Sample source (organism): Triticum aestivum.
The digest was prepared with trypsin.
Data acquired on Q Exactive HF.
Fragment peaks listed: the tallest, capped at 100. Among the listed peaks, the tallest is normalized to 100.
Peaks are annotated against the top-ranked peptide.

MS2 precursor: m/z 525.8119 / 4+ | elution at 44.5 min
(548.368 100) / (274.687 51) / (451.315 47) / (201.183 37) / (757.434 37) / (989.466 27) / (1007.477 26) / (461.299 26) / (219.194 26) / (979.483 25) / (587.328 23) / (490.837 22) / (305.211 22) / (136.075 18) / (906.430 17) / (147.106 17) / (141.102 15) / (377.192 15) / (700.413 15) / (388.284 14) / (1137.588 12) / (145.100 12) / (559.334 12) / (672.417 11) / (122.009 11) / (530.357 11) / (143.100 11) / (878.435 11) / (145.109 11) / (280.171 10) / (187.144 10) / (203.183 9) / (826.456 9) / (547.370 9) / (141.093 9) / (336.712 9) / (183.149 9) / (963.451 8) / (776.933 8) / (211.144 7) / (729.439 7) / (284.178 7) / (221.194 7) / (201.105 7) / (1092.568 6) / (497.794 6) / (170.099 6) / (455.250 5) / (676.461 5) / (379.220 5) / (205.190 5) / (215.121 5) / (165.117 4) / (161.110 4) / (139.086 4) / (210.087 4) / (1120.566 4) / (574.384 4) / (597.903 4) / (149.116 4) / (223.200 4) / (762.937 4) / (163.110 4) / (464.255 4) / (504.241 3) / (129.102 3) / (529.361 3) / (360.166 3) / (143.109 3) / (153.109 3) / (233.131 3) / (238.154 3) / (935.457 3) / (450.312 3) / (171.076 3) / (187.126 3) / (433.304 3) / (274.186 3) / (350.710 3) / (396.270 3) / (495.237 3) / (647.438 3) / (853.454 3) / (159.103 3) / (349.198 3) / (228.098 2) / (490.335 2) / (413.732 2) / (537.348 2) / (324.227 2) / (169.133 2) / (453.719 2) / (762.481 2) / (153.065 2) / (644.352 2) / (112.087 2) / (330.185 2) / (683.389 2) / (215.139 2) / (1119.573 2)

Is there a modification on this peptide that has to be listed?
Yes. To be listed: methylthio (MMTS) blocking on C8, an iTRAQ 8-plex tag on K11 and an iTRAQ 8-plex tag on K13.

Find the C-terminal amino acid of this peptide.
Lysine, written K.

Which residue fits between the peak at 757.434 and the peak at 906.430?
The difference is 148.996, which corresponds to cysteine (C) with methylthio (MMTS) blocking, residue mass 148.997.

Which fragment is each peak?
451.315 -> y1 +K[+304.2054], 548.368 -> y2 +P, 274.687 -> y2^2, 490.837 -> y3^2 +K[+304.2054], 597.903 -> y5^2 +TI, 377.192 -> b3 +YGR, 587.328 -> b5 +PL, 700.413 -> b6 +L, 350.710 -> b6^2, 757.434 -> b7 +G, 379.220 -> b7^2, 906.430 -> b8 +C[+45.9877], 453.719 -> b8^2, 1007.477 -> b9 +T, 504.241 -> b9^2, 1120.566 -> b10 +I, 776.933 -> b11^2 +K[+304.2054], 433.304 -> y1-H2O, 530.357 -> y2-H2O, 360.166 -> b3-NH3, 683.389 -> b6-NH3, 989.466 -> b9-H2O, 495.237 -> b9-H2O^2, 349.198 -> a3, 559.334 -> a5, 672.417 -> a6, 729.439 -> a7, 878.435 -> a8, 979.483 -> a9, 1092.568 -> a10, 183.149 -> int PL-CO, 187.144 -> int TI-CO, 211.144 -> int PL, 215.139 -> int TI, 324.227 -> int PLL, 647.438 -> int TIK[+304.2054], 112.087 -> immonium R-NH3, 136.075 -> immonium Y, 305.211 -> tag ion

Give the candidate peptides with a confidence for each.
YGRPLLGC[+45.9877]TIK[+304.2054]PK[+304.2054] (99%)